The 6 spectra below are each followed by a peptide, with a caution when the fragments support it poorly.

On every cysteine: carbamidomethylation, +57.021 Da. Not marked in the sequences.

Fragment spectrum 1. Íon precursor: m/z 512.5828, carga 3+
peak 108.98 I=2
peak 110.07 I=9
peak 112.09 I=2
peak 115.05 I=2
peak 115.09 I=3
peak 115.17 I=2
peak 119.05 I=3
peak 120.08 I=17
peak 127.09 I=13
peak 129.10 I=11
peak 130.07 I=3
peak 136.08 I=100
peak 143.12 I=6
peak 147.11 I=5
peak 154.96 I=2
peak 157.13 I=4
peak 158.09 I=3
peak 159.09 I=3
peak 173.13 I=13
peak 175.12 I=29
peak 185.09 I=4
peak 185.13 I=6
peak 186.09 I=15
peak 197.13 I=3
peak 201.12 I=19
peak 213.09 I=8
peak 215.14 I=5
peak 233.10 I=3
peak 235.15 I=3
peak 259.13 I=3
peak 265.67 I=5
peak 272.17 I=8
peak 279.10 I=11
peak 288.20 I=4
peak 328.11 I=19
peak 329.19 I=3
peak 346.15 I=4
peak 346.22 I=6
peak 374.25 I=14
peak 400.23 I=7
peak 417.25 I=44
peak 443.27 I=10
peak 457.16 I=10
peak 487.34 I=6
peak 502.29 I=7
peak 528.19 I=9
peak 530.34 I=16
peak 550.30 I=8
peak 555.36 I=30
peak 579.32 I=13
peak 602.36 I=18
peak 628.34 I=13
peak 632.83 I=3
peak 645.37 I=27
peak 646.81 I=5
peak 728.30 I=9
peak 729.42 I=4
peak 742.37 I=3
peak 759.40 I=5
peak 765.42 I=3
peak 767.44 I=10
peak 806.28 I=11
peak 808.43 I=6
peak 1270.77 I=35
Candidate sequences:
1. LSPDDEAYDIAK[Carbamyl]R, probability 90%
Fragment matches: imm(R-17) (112.09), imm(Y) (136.08), IA-28 internal (157.13), y1-17 (158.09), a2 (173.13), y1 (175.12), SP internal (185.09), IA internal (185.13), b2 (201.12), PD internal (213.09), y4^2+ (265.67), YD internal (279.10), PDD internal (328.11), y2-17 (329.19), y2 (346.22), y3-17 (400.23), y3 (417.25), PDDE internal (457.16), PDDEA internal (528.19), y4 (530.34), y5-17 (628.34), y5 (645.37), y6 (808.43)

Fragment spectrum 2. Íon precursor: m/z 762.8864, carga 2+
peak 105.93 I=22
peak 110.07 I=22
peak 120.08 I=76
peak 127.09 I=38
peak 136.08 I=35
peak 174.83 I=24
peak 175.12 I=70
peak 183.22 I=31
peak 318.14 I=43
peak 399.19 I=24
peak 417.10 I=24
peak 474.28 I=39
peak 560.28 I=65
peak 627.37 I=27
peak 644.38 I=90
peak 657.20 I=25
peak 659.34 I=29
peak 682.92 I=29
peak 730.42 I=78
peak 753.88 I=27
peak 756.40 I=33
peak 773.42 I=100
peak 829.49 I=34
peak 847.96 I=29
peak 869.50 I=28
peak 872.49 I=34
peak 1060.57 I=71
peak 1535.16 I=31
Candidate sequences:
1. FSTESTVEGLQK[Carbamyl]R, probability 85%
Fragment matches: imm(F) (120.08), y1 (175.12), b3-18 (318.14), y3 (474.28), y5-17 (627.37), y5 (644.38), precursor-18^2+ (753.88), y6-17 (756.40), y6 (773.42), y7 (872.49), y9 (1060.57)

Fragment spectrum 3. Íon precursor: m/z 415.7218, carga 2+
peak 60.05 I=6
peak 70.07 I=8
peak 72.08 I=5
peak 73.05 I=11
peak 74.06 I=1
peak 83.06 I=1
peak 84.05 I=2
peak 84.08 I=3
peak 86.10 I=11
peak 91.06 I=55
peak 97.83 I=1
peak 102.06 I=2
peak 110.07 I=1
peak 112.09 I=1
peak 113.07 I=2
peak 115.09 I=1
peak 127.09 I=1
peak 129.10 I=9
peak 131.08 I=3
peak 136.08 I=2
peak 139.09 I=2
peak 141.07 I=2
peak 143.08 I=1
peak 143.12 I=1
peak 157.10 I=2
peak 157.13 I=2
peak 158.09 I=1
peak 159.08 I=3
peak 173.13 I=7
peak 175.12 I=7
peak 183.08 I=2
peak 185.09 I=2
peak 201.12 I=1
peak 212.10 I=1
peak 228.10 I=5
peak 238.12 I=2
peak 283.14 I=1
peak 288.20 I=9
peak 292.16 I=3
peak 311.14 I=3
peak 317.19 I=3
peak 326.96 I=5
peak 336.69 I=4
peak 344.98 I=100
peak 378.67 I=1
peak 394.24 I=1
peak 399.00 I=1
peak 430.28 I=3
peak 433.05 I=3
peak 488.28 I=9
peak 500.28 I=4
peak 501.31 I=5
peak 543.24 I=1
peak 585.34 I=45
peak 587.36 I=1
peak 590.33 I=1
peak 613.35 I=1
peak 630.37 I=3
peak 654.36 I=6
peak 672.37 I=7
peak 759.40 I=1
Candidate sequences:
1. ASSPAELR, probability 99%
Fragment matches: imm(S) (60.05), imm(P) (70.07), imm(E-18) (84.05), imm(L/I) (86.10), imm(E) (102.06), imm(R-17) (112.09), a2 (131.08), b2-18 (141.07), y1-17 (158.09), b2 (159.08), y1 (175.12), b3-18 (228.10), y2 (288.20), y6^2+ (336.69), y4 (488.28), b6 (543.24), y5 (585.34), y6-18 (654.36), y6 (672.37), y7 (759.40)

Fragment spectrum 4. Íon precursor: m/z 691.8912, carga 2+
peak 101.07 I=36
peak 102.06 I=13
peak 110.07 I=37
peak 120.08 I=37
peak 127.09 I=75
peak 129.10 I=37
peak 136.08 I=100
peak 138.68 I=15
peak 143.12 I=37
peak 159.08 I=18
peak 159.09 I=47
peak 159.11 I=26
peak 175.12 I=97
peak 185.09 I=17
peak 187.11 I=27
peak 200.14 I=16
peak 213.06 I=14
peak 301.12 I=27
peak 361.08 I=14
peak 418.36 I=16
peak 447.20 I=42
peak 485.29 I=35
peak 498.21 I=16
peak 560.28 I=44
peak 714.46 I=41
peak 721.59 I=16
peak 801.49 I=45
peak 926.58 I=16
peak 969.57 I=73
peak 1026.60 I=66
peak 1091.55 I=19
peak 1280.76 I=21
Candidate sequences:
1. LDQGPASAAK[Carbamyl]LLR, probability 40%
Fragment matches: imm(Q) (101.07), y1 (175.12), DQG internal (301.12), y9^2+ (485.29), y6 (714.46), y7 (801.49), y9 (969.57), y10 (1026.60)

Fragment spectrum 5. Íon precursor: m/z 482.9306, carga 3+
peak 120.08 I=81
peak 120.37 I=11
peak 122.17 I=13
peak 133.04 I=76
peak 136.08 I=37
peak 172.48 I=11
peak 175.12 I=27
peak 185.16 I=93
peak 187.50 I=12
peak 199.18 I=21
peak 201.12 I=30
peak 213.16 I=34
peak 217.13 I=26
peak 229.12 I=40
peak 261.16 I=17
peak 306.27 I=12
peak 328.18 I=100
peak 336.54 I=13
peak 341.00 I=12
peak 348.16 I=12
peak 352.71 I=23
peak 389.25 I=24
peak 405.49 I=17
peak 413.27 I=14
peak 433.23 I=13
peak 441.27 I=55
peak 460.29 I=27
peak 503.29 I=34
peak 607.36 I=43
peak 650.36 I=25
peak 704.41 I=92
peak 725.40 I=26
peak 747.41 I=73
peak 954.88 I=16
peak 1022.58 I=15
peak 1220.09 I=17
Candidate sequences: unidentified

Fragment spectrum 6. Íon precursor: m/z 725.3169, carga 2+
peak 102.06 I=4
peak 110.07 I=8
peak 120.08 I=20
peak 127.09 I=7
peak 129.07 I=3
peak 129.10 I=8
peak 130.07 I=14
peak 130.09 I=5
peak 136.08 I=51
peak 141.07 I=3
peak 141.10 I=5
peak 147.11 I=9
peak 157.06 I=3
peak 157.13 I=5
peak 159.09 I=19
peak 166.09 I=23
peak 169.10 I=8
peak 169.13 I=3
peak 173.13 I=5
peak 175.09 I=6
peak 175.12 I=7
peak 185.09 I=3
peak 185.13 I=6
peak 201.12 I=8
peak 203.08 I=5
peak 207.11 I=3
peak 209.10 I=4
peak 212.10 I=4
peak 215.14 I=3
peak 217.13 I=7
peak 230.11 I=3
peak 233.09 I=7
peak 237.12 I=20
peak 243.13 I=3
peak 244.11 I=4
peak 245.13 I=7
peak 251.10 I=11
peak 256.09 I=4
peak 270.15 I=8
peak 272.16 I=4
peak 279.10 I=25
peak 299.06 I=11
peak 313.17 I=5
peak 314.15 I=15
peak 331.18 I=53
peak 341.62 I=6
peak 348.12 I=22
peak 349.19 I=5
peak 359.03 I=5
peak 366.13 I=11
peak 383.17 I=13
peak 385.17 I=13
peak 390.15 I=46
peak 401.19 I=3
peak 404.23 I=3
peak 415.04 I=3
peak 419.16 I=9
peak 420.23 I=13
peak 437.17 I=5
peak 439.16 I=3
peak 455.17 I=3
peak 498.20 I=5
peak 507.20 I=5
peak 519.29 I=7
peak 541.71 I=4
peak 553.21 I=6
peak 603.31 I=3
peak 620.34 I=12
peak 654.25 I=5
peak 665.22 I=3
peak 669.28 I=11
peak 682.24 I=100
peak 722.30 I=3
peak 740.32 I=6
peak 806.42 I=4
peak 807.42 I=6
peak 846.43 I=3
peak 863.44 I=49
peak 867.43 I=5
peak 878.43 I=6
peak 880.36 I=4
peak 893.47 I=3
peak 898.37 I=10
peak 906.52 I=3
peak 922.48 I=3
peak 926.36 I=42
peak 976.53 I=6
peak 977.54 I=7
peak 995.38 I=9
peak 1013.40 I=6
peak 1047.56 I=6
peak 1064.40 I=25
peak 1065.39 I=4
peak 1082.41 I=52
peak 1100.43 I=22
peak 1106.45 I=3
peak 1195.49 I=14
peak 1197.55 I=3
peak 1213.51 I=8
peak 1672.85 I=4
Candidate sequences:
1. HADDNEPFSSLAF, probability 99%
Fragment matches: imm(E) (102.06), imm(H) (110.07), imm(F) (120.08), y1 (166.09), b2 (209.10), y2 (237.12), SLA internal (272.16), b6^2+ (341.62), b7^2+ (390.15), b4 (439.16), b8-17^2+ (455.17), b9-18^2+ (498.20), b9^2+ (507.20), b10-18^2+ (541.71), PFSSLA internal (603.31), a6 (654.25), b6-17 (665.22), b6 (682.24), a8 (898.37), b8 (926.36), b9-18 (995.38), b9 (1013.40), b10-18 (1082.41), b10 (1100.43), b11-18 (1195.49), b11 (1213.51)

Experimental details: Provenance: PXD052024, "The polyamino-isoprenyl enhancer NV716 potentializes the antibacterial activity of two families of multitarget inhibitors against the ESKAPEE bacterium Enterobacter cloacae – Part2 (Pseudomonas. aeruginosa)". Derived from Pseudomonas aeruginosa BWHPSA046. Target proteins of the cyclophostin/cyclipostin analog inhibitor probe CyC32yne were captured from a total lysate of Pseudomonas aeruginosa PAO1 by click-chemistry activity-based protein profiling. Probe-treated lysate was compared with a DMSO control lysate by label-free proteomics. Protease: trypsin. Acquired on Q Exactive Plus. Fragments with a clear isotope pattern were recalculated as singly charged ions.